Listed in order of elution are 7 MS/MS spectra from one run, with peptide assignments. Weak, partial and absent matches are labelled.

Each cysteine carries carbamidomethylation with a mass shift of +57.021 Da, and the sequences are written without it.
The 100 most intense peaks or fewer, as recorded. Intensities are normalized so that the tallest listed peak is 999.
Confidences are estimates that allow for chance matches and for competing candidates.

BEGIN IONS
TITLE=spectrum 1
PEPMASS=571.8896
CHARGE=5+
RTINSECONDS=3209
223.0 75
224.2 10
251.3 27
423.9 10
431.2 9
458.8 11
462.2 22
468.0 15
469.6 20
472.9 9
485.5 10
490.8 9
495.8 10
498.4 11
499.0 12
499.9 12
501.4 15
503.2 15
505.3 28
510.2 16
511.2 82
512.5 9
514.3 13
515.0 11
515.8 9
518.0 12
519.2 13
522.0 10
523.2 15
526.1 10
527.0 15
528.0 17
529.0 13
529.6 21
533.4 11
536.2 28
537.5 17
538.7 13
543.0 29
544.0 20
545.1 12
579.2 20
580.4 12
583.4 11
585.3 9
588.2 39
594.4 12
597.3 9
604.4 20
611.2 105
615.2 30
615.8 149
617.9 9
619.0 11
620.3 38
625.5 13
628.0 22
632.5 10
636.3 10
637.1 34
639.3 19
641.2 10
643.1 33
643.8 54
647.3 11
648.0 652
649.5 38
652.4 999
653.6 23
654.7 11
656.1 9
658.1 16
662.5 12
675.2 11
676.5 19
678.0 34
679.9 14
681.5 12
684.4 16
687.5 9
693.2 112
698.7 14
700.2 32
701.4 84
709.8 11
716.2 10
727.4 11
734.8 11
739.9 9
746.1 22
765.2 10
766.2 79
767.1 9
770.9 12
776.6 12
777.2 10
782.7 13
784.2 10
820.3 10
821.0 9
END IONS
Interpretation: none found

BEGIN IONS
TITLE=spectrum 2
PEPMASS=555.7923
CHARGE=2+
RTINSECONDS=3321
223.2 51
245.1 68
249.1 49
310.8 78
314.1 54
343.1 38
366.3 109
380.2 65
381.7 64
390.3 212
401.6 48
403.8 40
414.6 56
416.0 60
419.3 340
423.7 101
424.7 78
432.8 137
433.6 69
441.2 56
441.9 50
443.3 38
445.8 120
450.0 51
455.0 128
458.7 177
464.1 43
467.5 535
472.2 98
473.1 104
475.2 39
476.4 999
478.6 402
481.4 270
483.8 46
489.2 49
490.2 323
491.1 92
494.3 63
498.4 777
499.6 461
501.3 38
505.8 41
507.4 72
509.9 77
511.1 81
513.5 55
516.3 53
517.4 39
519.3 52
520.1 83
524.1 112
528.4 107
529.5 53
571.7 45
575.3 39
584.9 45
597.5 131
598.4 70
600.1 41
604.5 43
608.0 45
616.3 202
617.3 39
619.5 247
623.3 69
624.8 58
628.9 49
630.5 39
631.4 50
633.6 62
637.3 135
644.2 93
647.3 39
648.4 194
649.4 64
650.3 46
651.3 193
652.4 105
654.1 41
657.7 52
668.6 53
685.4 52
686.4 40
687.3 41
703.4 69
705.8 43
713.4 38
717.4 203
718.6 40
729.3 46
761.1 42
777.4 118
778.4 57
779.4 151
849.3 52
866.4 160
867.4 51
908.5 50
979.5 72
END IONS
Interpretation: DSEKRSYLL (0.99)
Formula: C48H79N13O17
Mass error: -1.5 ppm
Explained intensity: 24%
From protein: ATP-dependent RNA helicase ded1 (ded1, O13370)
Taxon: Schizosaccharomyces pombe
Fragment annotation:
245.1 → y2+
314.1 → b3-H2O+
390.3 → y3-H2O+ or y6++
455.0 → y7++
490.2 → b8++
498.4 → y8++
616.3 → b5+
617.3 → b5+ iso1
651.3 → y5+
652.4 → y5+ iso1
685.4 → b6-H2O+
703.4 → b6+
779.4 → y6+
866.4 → b7+
867.4 → b7+ iso1
908.5 → y7+
979.5 → b8+

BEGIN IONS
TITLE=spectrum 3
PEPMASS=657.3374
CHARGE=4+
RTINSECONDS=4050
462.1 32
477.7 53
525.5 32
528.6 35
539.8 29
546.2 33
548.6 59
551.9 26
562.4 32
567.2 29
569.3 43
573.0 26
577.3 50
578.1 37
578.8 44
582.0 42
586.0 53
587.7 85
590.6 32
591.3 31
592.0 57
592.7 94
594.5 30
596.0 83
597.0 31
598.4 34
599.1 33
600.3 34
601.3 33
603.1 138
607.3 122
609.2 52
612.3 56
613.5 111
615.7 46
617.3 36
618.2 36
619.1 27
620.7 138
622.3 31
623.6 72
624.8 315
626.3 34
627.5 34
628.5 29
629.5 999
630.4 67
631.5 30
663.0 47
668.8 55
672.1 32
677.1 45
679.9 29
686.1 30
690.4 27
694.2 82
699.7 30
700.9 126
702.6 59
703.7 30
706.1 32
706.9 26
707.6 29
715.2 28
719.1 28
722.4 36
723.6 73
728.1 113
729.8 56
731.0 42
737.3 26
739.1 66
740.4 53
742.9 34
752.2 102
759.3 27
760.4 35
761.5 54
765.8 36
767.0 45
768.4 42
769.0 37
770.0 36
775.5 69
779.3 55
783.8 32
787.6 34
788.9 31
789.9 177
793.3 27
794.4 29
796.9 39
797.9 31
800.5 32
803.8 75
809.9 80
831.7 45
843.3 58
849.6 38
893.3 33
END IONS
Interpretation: DSTHGRFEGSVETKGGKLVIDGHSI (0.80)
Fragment annotation:
587.7 → b11++
740.4 → y7+

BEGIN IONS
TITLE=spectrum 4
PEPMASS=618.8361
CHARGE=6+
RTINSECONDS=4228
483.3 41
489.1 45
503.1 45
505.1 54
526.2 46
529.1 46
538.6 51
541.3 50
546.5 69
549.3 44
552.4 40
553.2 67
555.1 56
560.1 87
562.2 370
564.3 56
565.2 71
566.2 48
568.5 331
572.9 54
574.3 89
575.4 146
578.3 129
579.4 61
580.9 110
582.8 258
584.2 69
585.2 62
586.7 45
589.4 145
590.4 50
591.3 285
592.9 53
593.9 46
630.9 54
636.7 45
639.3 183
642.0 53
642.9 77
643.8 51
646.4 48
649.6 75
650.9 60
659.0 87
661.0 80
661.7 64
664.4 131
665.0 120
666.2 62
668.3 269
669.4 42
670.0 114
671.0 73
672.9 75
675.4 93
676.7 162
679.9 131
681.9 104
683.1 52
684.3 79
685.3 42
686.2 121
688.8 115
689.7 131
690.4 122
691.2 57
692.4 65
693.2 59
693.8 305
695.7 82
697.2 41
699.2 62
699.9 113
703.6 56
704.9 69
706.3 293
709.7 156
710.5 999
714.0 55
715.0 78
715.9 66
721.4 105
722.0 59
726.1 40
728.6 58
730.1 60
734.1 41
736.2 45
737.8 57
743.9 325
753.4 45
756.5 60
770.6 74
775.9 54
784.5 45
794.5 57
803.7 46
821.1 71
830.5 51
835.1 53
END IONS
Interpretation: unassigned

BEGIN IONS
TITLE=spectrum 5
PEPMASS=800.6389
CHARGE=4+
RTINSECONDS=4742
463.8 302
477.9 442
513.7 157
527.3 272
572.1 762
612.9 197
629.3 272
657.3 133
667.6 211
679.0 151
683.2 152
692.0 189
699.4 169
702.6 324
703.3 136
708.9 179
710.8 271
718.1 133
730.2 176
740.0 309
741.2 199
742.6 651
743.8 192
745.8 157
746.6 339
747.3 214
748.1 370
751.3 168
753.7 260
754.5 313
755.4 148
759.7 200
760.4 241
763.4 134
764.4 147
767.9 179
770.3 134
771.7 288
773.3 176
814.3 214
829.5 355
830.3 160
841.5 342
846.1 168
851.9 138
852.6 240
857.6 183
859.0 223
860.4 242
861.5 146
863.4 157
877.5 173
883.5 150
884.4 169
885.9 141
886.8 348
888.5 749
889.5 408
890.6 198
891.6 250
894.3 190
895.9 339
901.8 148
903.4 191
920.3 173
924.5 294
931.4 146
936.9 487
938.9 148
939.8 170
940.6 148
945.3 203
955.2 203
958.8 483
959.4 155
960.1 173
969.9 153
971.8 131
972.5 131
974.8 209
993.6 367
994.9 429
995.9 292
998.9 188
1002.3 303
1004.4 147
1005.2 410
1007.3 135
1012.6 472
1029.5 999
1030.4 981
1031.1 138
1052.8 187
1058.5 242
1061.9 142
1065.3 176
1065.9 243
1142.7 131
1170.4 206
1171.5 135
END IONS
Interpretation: DTFEPRHIGPSKTDQQYQLESLGYKDF (0.98)
Formula: C143H211N37O47
Mass error: +0.2 ppm
Explained intensity: 12%
From protein: Putative glycine dehydrogenase (decarboxylating), mitochondrial (gcv2, Q09785)
Taxon: Schizosaccharomyces pombe
Fragment annotation:
742.6 → y6+
743.8 → y6+ iso1
746.6 → b6+
829.5 → y7+
830.3 → y7+ iso1
883.5 → b7+
958.8 → y8+
1012.6 → b26+++
1065.3 → b18++ or y18-H2O++

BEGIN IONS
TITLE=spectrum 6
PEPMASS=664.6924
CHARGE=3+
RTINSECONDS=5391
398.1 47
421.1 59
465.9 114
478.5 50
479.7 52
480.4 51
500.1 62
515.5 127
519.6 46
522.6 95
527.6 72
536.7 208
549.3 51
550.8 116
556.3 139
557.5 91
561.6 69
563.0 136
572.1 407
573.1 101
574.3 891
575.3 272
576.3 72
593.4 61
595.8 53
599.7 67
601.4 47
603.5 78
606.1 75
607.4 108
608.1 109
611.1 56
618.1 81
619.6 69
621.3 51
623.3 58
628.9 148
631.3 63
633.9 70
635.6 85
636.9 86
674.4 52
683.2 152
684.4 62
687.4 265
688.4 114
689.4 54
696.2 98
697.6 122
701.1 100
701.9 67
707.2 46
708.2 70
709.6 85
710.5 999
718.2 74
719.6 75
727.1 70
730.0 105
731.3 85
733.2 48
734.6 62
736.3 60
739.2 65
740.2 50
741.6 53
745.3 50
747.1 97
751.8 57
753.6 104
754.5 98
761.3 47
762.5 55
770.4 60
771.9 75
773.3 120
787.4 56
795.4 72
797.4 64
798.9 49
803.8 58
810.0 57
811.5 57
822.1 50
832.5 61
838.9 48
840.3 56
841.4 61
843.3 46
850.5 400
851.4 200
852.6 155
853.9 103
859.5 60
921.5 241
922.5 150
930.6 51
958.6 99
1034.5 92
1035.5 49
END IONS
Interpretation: DKFKGPSVVLAYLPYHSA (0.95)
Formula: C95H142N22O25
Mass error: +1.9 ppm
Explained intensity: 35%
From protein: Sulfite reductase [NADPH] subunit beta (sir1, Q1K9C2)
Taxon: Schizosaccharomyces pombe
Fragment annotation:
536.7 → b10++
556.3 → y5-H2O+
563.0 → b11-H2O++
572.1 → b11++
574.3 → y5+
575.3 → y5+ iso1
687.4 → y6+
688.4 → y6+ iso1
701.1 → b13-H2O++
850.5 → y7+
851.4 → y7+ iso1
859.5 → b8+
921.5 → y8+
922.5 → y8+ iso1
958.6 → b9+
1034.5 → y9+
1035.5 → y9+ iso1

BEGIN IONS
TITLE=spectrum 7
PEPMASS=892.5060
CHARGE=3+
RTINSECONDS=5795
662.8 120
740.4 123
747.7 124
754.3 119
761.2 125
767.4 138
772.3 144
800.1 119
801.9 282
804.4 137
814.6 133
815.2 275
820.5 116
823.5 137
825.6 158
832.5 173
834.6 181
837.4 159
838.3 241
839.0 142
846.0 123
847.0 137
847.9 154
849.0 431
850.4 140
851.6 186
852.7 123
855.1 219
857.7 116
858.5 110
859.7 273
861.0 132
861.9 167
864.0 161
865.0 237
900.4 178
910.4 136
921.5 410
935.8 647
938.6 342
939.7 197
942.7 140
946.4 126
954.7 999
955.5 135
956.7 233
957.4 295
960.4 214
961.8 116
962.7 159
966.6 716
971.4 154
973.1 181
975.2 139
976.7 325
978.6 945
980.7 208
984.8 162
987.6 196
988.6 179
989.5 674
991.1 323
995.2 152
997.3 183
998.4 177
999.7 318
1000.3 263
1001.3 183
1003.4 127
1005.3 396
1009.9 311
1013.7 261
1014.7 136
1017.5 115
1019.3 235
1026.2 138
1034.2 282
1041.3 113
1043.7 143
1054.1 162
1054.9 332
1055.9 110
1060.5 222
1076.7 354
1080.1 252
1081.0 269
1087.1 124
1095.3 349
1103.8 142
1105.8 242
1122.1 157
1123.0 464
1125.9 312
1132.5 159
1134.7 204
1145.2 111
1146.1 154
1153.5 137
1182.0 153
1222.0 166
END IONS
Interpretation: no confident match

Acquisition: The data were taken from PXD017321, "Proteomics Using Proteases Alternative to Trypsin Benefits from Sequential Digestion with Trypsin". Derived from Schizosaccharomyces pombe OY26. Conditions of this sample: strain: oy26; material: whole cell lysate; extract: in-gel digest with AspN. Peptides were generated by digestion with Asp-N. Precursors were fragmented using CID; instrument: LTQ Orbitrap Elite. Fragment tolerance: 0.5 m/z.